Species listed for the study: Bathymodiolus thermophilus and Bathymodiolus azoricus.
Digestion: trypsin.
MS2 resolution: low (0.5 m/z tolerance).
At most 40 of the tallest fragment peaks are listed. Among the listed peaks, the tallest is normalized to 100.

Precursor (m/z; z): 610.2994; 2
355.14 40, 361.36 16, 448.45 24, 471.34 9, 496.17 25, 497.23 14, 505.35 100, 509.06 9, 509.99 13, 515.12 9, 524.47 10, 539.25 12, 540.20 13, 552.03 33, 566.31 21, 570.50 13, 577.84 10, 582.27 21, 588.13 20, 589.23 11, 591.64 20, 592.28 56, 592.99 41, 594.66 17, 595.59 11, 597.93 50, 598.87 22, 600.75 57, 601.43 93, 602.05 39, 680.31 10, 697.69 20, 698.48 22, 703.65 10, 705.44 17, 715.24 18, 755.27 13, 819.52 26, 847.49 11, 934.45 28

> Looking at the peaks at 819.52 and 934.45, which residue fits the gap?
The two peaks differ by 114.93; this matches aspartate (D), residue mass 115.03.

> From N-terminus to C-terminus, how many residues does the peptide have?
Number of residues: 12.

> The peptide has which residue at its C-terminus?
Arginine (R).

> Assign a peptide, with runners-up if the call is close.
GDIDNSIGSSVR
Assignment confidence: high, 99%
Runners-up: none in contention

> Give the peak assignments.
505.35  y5
601.43  parent-18(2+)
934.45  y9
819.52  y8
448.45  y4
715.24  b7
705.44  y7
361.36  y3
524.47  y10(2+)
515.12  b5

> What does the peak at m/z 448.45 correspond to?
Peak at m/z 448.45, assigned y4: the last 4 residues (SSVR), charge 1+.

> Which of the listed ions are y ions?
y3, y4, y5, y7, y8, y9 and y10.

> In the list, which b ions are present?
b5 and b7.

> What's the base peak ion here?
m/z 505.35 is labelled y5, which refers to the last 5 residues (GSSVR), charge 1+.